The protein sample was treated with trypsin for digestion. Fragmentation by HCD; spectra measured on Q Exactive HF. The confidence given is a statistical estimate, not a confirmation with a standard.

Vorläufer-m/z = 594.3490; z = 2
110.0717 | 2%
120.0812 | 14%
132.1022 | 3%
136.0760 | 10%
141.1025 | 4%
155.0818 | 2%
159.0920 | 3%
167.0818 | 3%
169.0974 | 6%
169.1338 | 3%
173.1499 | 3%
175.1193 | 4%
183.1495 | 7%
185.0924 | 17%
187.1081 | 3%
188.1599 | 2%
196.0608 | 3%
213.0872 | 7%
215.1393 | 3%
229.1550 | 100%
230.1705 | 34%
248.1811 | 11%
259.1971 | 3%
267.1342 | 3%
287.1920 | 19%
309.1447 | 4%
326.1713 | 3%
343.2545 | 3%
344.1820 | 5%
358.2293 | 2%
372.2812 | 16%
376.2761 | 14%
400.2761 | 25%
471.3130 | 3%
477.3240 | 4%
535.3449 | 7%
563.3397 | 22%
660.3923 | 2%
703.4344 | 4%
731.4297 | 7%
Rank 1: [+229.1629]-GIYPAIDPL
Confidence: 99%
Modified residues: a TMT 6/10/11-plex tag on the N-terminus; Formula: C54[13C]4H91N10[15N]O15; Monoisotopic mass: 1186.6801 Da; Precursor error: +2.8 ppm; Intensity explained: 75%; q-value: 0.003; Order not fixed by the main ion series: none
Fragment annotation:
132.1022  y1 +L
229.1550  y2 +P
344.1820  y3 +D
287.1920  b1 +[+229.1629]-G
400.2761  b2 +I
563.3397  b3 +Y
660.3923  b4 +P
731.4297  b5 +A
326.1713  y3-H2O
259.1971  a1
372.2812  a2
535.3449  a3
703.4344  a5
141.1025  internal-PA-CO
169.0974  internal-PA
185.0924  internal-DP-CO
213.0872  internal-DP
136.0760  Imm-Y
230.1705  whole tag